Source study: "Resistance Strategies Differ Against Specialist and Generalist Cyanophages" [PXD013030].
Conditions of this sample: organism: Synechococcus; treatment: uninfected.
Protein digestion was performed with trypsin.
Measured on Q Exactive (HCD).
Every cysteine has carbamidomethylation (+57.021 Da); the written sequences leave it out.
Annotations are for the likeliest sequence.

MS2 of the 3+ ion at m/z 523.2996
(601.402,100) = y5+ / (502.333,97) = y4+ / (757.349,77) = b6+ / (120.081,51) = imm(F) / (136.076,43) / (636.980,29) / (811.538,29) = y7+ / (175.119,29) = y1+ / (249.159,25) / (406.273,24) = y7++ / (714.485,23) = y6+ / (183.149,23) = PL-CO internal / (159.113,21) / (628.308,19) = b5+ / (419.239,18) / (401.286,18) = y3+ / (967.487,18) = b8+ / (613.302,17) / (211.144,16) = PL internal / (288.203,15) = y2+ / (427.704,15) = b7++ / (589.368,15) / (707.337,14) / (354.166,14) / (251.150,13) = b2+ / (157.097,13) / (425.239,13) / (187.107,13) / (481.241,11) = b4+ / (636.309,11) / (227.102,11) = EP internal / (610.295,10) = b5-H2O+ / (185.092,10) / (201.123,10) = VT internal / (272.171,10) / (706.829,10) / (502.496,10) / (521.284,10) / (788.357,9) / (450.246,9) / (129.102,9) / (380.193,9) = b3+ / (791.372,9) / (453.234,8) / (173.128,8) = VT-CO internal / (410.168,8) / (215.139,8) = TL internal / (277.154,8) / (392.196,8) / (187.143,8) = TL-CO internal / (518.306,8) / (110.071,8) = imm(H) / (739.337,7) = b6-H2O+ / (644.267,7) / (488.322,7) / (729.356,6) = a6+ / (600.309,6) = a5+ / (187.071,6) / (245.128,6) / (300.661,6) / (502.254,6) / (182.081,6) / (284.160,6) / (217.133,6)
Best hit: IHETFEPLVTLLR
Certainty: 0.99
Modifications: none | Elemental formula: C73H118N18O20 | Calculated mass: 1566.8770 Da | Precursor mass error: -0.0 ppm | Cleavages seen: 11 of 12 | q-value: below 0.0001 | Order taken from the database: I1-H2